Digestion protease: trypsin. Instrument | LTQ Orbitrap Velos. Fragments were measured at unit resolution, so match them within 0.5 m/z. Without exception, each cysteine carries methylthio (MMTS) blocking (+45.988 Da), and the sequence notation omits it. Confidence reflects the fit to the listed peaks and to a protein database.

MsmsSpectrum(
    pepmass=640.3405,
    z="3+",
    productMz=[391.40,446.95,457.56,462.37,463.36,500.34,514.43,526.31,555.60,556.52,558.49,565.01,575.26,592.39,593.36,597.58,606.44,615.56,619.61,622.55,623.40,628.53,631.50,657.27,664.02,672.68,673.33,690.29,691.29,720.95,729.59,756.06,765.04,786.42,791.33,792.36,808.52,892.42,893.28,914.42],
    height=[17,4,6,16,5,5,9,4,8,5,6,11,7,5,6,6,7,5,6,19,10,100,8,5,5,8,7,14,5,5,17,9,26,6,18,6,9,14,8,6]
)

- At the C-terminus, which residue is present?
  Arginine [R].

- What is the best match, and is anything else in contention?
  KSQISIEQLTTDLASER
Chance of being right: 99%

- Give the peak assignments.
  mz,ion
462.37,y4
575.26,y5 +L
690.29,y6 +D
791.33,y7 +T
892.42,y8 +T
446.95,y8++
786.42,b7
914.42,b8 +Q
514.43,b9++ +L
565.01,b10++ +T
615.56,b11++ +T
729.59,b13++ +DL
765.04,b14++ +A
808.52,b15++ +S
526.31,b5-H2O
756.06,b14-H2O++
463.36,y4 13C
691.29,y6 13C
792.36,y7 13C
893.28,y8 13C

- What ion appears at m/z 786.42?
  The m/z 786.42 peak is b7, meaning the first 7 residues (KSQISIE), charge 1+.

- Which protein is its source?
  Myosin heavy chain, non-muscle (BEMITA_LOCUS4363, A0A9P0CAJ2), residues 1760 to 1776.

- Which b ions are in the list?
  b7, b8, b9, b10, b11, b13, b14 and b15.